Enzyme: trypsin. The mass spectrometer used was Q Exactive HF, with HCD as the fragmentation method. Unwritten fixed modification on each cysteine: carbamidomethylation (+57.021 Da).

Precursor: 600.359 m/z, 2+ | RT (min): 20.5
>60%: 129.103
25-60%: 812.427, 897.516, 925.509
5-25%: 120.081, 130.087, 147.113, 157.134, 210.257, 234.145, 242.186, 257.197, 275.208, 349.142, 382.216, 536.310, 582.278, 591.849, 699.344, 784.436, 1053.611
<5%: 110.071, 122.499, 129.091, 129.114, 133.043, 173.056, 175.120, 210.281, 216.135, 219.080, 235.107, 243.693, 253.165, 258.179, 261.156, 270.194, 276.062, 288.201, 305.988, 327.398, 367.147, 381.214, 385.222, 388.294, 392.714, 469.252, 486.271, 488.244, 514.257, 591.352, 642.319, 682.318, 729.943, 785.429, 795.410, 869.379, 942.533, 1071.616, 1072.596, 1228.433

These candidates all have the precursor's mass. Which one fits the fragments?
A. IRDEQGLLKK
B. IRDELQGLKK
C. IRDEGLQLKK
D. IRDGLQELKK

A, peptide IRDEQGLLKK.

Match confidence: confident
Fragment ions: y1 147.113, y2 275.208, y3 388.294, b2 270.194, b3 385.222, b4 514.257, b5 642.319, b6 699.344, b7 812.427, b8 925.509, b9 1053.611, y1-H2O 129.103, y1-NH3 130.087, y2-H2O 257.197, y2-NH3 258.179, b2-NH3 253.165, b6-NH3 682.318, b7-NH3 795.410, a4 486.271, a7 784.436, a8 897.516, precursor-H2O++ 591.352, precursor-NH3++ 591.849, int. LK 242.186, immonium R 129.114